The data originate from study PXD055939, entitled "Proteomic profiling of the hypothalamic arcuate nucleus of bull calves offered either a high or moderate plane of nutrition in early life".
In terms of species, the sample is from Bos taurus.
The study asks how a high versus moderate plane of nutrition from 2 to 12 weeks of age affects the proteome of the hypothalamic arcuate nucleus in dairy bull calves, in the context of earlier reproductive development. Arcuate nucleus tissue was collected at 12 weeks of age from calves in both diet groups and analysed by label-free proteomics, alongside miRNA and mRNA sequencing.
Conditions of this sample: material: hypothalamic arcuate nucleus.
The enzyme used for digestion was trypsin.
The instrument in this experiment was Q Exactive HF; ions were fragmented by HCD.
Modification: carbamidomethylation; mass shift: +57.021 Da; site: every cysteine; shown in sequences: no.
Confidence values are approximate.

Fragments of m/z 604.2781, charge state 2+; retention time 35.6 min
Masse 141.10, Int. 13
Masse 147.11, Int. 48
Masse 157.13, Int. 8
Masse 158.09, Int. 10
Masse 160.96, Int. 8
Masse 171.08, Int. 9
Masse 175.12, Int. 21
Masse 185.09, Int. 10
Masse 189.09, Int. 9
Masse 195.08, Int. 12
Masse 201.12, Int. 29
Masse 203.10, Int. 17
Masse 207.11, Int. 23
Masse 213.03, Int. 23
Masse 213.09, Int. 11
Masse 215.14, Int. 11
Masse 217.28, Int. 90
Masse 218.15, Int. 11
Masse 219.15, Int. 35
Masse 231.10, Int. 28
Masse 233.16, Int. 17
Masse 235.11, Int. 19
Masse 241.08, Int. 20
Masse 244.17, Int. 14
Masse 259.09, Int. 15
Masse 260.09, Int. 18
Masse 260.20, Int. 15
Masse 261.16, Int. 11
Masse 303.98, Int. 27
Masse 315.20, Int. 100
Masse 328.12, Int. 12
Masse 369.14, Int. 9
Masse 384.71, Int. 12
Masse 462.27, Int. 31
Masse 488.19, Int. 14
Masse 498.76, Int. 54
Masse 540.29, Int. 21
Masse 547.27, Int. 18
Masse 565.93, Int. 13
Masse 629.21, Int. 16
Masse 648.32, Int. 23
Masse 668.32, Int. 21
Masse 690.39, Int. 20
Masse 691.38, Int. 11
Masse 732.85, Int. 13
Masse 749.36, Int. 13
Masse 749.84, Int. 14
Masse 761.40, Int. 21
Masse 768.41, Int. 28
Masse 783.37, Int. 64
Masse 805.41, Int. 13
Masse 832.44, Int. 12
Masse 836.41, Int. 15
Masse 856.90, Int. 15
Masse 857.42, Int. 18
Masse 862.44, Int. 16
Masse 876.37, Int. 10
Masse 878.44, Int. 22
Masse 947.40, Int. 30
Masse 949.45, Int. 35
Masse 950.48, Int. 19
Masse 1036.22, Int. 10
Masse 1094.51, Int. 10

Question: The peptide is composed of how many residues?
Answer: Length: 11 residues.

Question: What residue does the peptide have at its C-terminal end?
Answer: Lysine, written K.

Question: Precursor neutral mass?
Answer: 1206.542 Da, found by subtracting 1.00728 from the m/z and multiplying the difference by 2.

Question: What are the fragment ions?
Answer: 147.11 (y1); 201.12 (y2-NH3); 218.15 (y2); 231.10 (a2); 241.08 (b2-H2O); 259.09 (b2); 260.09 (int. SGD); 315.20 (y3); 328.12 (b3-H2O); 462.27 (y4); 629.21 (b6-H2O); 690.39 (y6); 805.41 (y7); 862.44 (y8); 949.45 (y9)

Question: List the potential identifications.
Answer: {"EESGDEVFPAK": "99%"}